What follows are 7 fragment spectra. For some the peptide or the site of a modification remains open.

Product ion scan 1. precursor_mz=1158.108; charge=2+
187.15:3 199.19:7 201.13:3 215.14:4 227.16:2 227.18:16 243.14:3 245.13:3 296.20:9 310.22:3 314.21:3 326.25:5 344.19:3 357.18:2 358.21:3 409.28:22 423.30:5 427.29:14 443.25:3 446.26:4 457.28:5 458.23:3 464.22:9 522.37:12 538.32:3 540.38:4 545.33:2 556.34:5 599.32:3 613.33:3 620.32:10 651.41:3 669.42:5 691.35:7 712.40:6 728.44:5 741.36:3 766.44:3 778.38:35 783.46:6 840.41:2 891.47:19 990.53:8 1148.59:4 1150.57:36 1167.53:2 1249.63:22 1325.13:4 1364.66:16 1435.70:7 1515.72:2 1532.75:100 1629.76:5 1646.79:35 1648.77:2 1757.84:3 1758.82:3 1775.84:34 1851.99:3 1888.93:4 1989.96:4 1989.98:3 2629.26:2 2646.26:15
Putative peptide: RGGILGNPLWTKTGNQGTEWK via the M+2 peak [55%] / another sequence or form [45%]
Peak identities: 1249.63: y11; 620.32: y5; 1435.70: y12; 1148.59: y10; 1851.99: b18

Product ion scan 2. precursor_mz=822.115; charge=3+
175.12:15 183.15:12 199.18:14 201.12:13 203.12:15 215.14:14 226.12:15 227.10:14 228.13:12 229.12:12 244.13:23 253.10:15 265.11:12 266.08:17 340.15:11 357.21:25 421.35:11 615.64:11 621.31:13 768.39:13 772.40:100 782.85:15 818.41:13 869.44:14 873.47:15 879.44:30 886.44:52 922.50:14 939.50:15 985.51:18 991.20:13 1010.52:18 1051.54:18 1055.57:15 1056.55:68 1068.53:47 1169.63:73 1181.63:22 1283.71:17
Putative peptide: DKIYTYVANILLAVNPYHEVK via the M+1 peak [99%]
Backbone bonds with an ion: 9 of 20
Residues whose order the peaks leave open: D1-K2, Y4-N9, P16-K21
Peak identities: 772.40: y6; 1169.63: y10; 1056.55: y9; 886.44: y7; 1068.53: b9; 357.21: b3; 244.13: b2; 1181.63: b10; 985.51: y8; 226.12: b2-H2O; 227.10: b2-NH3; 201.12: internal-EV-CO; 228.13: internal-NI; 229.12: internal-EV

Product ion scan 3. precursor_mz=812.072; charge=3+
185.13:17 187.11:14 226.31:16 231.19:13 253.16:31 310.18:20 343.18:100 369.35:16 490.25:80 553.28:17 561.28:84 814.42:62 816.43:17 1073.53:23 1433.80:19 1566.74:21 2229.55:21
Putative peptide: (carb)-LWFAILESQTETGTPYMLYK [40%] / another sequence or form [60%]
Peak identities: 343.18: b2; 561.28: b4; 490.25: b3; 814.42: y6; 1073.53: y9; 310.18: y2; 185.13: internal-AI

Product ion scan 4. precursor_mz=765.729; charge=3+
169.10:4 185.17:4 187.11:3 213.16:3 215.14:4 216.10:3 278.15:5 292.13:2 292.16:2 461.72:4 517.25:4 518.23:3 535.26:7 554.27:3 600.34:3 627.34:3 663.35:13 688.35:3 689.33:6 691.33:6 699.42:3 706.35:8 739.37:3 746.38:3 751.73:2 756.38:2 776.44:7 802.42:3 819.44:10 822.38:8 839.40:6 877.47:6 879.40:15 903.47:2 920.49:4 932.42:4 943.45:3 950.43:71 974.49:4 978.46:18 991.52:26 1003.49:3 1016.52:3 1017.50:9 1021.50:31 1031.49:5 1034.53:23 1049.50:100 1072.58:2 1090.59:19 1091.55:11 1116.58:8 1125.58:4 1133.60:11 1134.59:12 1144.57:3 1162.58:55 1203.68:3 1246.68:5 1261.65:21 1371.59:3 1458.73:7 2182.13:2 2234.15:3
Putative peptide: APTFHHMQVLVNTVK(cam)QEMK [45%] / another sequence or form [55%]
Peak identities: 1049.50: b9; 950.43: b8; 1162.58: b10; 1021.50: a9; 1034.53: y8; 1261.65: b11; 1134.59: a10; 1133.60: y9; 819.44: y6; 1017.50: y8-NH3; 822.38: b7; 1116.58: y9-NH3; 535.26: y4; 1458.73: b13-H2O; 691.33: b6; 1031.49: b9-H2O; 1246.68: y10; 278.15: y2; 920.49: y7; 185.17: internal-VL-CO; 932.42: b8-H2O; 517.25: y4-H2O; 169.10: b2; 802.42: y6-NH3; 518.23: y4-NH3; 216.10: internal-NT; 1016.52: y8-H2O; 213.16: internal-VL; 1144.57: b10-H2O; 688.35: b12^2+; 554.27: b5; 903.47: y7-NH3

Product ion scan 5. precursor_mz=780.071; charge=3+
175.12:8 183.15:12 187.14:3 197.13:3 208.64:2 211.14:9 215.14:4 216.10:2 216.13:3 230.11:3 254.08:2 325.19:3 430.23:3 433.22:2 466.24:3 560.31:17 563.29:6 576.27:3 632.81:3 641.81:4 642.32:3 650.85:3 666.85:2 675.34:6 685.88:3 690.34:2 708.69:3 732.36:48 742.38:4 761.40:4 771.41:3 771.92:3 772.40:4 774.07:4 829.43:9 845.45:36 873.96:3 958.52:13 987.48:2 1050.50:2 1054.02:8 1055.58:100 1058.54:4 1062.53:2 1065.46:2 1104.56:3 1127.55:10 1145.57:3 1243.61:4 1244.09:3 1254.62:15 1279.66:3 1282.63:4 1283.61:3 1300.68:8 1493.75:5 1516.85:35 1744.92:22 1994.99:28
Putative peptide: LTQSYSHGLASHPLIGDTVGQR via the M+1 peak [99%]
Backbone bonds with an ion: 15 of 21
Residues whose order the peaks leave open: L1-T2, H7-L9, T18-Q21
Peak identities: 1055.58: y10; 732.36: y7; 845.45: y8; 1994.99: y19; 1744.92: y17; 560.31: y5; 1254.62: a12; 958.52: y9; 183.15: internal-PL-CO; 1127.55: b11-H2O; 829.43: y16^2+; 211.14: internal-PL; 175.12: y1; 675.34: y6; 1282.63: b12; 774.07: precursor-NH3^3+; 1058.54: b10; 641.81: b12^2+; 215.14: b2; 187.14: a2; 230.11: internal-TQ; 1145.57: b11; 632.81: b12-H2O^2+; 197.13: b2-H2O; 430.23: b4; 1279.66: y12; 576.27: b5-NH3; 325.19: b3-H2O; 987.48: b9; 666.85: y13-H2O^2+; 690.34: b13^2+; 216.10: internal-QS

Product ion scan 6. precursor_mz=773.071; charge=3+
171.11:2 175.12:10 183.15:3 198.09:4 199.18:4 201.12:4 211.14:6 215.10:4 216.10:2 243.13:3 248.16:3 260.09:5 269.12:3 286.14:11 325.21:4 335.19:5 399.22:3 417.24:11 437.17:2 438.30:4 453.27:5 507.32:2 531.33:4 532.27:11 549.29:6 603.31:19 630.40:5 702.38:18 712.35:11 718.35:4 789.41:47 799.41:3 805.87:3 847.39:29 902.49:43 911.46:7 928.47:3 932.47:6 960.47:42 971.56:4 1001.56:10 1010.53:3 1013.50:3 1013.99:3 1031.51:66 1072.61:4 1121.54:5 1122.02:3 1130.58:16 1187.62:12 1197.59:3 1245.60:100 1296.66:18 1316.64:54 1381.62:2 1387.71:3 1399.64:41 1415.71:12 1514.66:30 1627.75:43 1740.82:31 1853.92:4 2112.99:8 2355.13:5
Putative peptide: C(pyrocam)HRPLAEIAVDAVLSVADLER [70%] / another sequence or form [30%]
Peak identities: 1245.60: b11; 1031.51: b9; 1316.64: b12; 789.41: y7; 902.49: y8; 960.47: b8; 847.39: b7; 603.31: y5; 702.38: y6; 1130.58: b10; 1415.71: b13; 1187.62: y11; 286.14: internal-AVD; 417.24: y3; 532.27: y4; 175.12: y1; 1001.56: y9; 932.47: a8; 211.14: internal-PL; 718.35: b6; 201.12: internal-LS; 215.10: internal-VD; 183.15: internal-PL-CO; 1387.71: a13; 799.41: b15-H2O^2+; 1013.50: b9-H2O; 243.13: internal-EI; 399.22: internal-IAVD; 171.11: internal-AV; 437.17: b3

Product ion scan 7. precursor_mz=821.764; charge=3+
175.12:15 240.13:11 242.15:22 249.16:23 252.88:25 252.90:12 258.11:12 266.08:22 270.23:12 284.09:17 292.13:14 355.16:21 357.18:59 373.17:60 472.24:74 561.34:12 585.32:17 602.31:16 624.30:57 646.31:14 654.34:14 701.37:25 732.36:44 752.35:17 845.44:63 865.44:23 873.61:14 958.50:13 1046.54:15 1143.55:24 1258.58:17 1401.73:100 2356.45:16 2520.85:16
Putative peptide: (carb)-LTDVLSYQVPGTTTVLSADNGIR [40%] / another sequence or form [60%]
Peak identities: 1401.73: y14; 472.24: b4; 845.44: y8; 373.17: b3; 357.18: internal-PGTT; 732.36: y7; 701.37: y14^2+; 355.16: b3-H2O; 585.32: b5; 175.12: y1; 292.13: internal-YQ; 654.34: b6-H2O; 240.13: b2-H2O

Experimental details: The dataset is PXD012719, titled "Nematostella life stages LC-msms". The sample comes from Nematostella vectensis. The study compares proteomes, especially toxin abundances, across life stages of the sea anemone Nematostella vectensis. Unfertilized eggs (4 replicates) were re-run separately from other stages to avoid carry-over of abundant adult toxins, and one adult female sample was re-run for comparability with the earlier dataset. The protein sample was treated with trypsin for digestion. Mass spectrometer: Q Exactive. Fragment peaks have been charge-reduced to 1+ wherever their charge could be determined.